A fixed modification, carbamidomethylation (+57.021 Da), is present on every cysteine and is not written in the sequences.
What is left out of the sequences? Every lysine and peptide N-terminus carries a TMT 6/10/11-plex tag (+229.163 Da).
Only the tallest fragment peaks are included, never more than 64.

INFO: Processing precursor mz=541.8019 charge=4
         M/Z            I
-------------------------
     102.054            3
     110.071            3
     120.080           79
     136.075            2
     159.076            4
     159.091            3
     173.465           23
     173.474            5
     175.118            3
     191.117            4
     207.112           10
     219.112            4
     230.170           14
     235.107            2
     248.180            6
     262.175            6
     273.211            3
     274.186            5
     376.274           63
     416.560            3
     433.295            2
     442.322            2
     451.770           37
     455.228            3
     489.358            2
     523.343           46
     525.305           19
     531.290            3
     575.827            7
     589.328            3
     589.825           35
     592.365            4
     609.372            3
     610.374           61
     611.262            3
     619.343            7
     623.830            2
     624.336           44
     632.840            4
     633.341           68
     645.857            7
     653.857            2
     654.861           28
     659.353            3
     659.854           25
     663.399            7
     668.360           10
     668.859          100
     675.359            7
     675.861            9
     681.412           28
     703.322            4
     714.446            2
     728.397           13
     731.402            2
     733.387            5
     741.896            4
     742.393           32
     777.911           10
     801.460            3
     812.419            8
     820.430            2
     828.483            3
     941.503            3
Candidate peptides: {"AKEDFESAFASFK": 0.99}
Intensity explained: 79% | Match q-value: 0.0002 | Protein: Putative calcium ion binding protein (CTHT_0015240, G0S1Y0) | Precursor neutral mass: 2163.178 Da | Order taken from the database: A1-D4
Interpreted peaks: 102.054: imm. E, 120.080: imm. F, 159.076: SA internal, 191.117: AF-CO internal, 207.112: SF-CO internal, 219.112: AF internal, 230.170: intact tag, 235.107: SF internal, 262.175: y2²⁺, 273.211: a1, 376.274: y1, 451.770: b4²⁺, 523.343: y2, 525.305: b5²⁺, 589.825: b6²⁺, 592.365: y3-H2O, 610.374: y3, 624.336: b7-H2O²⁺, 633.341: b7²⁺, 659.854: b8-H2O²⁺, 663.399: y4-H2O, 668.859: b8²⁺, 681.412: y4, 733.387: b9-H2O²⁺, 742.393: b9²⁺, 777.911: b10²⁺, 812.419: b11-H2O²⁺, 828.483: y5

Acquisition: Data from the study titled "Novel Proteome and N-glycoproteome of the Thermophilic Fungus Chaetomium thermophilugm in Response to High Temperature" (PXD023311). organism=Thermochaetoides thermophila. The sample: strain: CGMCC 3.17990; material: mycelium; medium: CCM medium; time: 3 days growth; temperature: 30, 50 and 55 °C mixed in one TMT set; fraction: 9. The proteins underwent trypsin digestion. Acquired on Q Exactive Plus with HCD.